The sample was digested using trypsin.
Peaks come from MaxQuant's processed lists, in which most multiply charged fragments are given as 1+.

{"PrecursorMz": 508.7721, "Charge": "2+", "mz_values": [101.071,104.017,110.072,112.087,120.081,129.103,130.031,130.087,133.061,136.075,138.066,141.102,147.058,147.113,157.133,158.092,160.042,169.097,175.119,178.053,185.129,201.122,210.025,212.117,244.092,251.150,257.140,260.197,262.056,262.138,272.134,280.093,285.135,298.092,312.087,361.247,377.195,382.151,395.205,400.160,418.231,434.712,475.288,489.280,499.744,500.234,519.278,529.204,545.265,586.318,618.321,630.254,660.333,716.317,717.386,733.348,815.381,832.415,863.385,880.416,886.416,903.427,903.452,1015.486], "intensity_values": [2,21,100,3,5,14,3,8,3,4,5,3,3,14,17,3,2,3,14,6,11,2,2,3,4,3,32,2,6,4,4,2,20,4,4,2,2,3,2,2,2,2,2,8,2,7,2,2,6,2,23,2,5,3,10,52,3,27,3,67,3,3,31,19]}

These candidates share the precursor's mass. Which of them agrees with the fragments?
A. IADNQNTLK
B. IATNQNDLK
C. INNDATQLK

Final answer: A, IADNQNTLK. How many b and y ions does each candidate match? 8 for A, 5 for B and 4 for C.

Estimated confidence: 0.99
Labelled peaks:
mz,ion
903.452,y8
832.415,y7
157.133,a2
129.103,y1-18
147.113,y1
185.129,b2
717.386,y6
130.087,y1-17
475.288,y4
260.197,y2
101.071,immonium Q
361.247,y3
586.318,y5-17